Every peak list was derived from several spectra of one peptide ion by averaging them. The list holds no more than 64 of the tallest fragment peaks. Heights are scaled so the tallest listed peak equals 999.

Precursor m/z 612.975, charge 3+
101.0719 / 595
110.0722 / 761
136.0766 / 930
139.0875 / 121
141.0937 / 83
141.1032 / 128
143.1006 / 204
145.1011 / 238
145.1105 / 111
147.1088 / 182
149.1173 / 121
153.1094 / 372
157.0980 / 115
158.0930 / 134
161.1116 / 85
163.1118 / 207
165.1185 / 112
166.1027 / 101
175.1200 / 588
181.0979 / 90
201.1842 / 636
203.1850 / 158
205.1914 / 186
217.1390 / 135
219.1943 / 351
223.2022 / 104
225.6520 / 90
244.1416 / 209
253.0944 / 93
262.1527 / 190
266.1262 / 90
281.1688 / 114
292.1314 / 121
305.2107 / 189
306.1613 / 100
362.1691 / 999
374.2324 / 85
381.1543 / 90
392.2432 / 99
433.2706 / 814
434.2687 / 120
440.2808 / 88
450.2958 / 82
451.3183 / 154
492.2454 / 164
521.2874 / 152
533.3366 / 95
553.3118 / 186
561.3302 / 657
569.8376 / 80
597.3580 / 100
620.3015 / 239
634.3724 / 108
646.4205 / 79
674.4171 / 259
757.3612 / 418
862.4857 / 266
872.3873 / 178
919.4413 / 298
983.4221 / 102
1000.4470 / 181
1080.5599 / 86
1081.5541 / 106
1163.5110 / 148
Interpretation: (+304.21)-QQLYQDHQWMR [99%]
Chemical formula: C74[13C]7H121N24[15N]O22S
Backbone bonds with an ion: 10 of 10
Protein match: Respiratory nitrate reductase 1 alpha chain (narG, P09152)
Residues: 1043-1053
Stretches of unproven order: none
Fragment assignments:
101.0719 / 595 (immonium Q)
110.0722 / 761 (immonium H)
136.0766 / 930 (immonium Y)
139.0875 / 121 (n/a)
141.0937 / 83 (n/a)
141.1032 / 128 (n/a)
143.1006 / 204 (n/a)
145.1011 / 238 (n/a)
145.1105 / 111 (n/a)
147.1088 / 182 (n/a)
149.1173 / 121 (n/a)
153.1094 / 372 (n/a)
157.0980 / 115 (n/a)
158.0930 / 134 (y1-NH3)
161.1116 / 85 (n/a)
163.1118 / 207 (n/a)
165.1185 / 112 (n/a)
166.1027 / 101 (n/a)
175.1200 / 588 (y1)
181.0979 / 90 (n/a)
201.1842 / 636 (n/a)
203.1850 / 158 (n/a)
205.1914 / 186 (n/a)
217.1390 / 135 (n/a)
219.1943 / 351 (n/a)
223.2022 / 104 (n/a)
225.6520 / 90 (n/a)
244.1416 / 209 (n/a)
253.0944 / 93 (int(DH))
262.1527 / 190 (n/a)
266.1262 / 90 (int(HQ))
281.1688 / 114 (n/a)
292.1314 / 121 (int(YQ))
305.2107 / 189 (intact tag)
306.1613 / 100 (y2)
362.1691 / 999 (n/a)
374.2324 / 85 (n/a)
381.1543 / 90 (int(QDH))
392.2432 / 99 (n/a)
433.2706 / 814 (b1)
434.2687 / 120 (b1 13C)
440.2808 / 88 (n/a)
450.2958 / 82 (n/a)
451.3183 / 154 (n/a)
492.2454 / 164 (y3)
521.2874 / 152 (n/a)
533.3366 / 95 (a2)
553.3118 / 186 (n/a)
561.3302 / 657 (b2)
569.8376 / 80 (n/a)
597.3580 / 100 (n/a)
620.3015 / 239 (y4)
634.3724 / 108 (n/a)
646.4205 / 79 (a3)
674.4171 / 259 (b3)
757.3612 / 418 (y5)
862.4857 / 266 (n/a)
872.3873 / 178 (y6)
919.4413 / 298 (n/a)
983.4221 / 102 (y7-NH3)
1000.4470 / 181 (y7)
1080.5599 / 86 (b6)
1081.5541 / 106 (b6 13C)
1163.5110 / 148 (y8)

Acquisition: This one is from Escherichia coli. The technique used to fragment the peptides was HCD.